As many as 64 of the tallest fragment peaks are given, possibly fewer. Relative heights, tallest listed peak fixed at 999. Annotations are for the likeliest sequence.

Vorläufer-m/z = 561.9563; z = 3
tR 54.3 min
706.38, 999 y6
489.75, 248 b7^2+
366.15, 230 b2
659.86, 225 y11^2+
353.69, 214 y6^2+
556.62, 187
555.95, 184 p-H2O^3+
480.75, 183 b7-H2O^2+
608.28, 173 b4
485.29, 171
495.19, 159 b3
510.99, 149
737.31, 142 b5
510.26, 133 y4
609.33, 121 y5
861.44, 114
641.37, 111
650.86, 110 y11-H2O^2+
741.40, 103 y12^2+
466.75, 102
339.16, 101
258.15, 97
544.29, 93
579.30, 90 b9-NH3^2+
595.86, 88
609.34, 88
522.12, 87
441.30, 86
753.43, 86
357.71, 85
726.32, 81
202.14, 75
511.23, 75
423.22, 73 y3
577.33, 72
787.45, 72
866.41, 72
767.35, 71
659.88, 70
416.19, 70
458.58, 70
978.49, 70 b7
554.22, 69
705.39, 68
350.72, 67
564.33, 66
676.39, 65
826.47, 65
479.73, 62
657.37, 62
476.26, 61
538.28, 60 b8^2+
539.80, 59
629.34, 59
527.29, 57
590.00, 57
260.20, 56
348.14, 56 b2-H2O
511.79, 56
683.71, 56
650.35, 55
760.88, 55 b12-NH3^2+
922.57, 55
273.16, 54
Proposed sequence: W(ox)YEIEKIPVSFEK - highly likely, 90%
Calculated mass: 1682.8556 Da
Precursor mass error: -5.0 ppm
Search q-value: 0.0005
Taxon: Bos taurus
Order not shown by the fragments: K6-I7, F11-K13

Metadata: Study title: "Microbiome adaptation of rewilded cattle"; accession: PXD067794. Source species: Bos taurus. Experimental condition: material: feces; setting: rewilded free-ranging herd, forest and coastal foraging; extract: microbial cell protein, in-gel tryptic digest. Enzymatic digestion was performed using trypsin. Spectra from timsTOF Pro.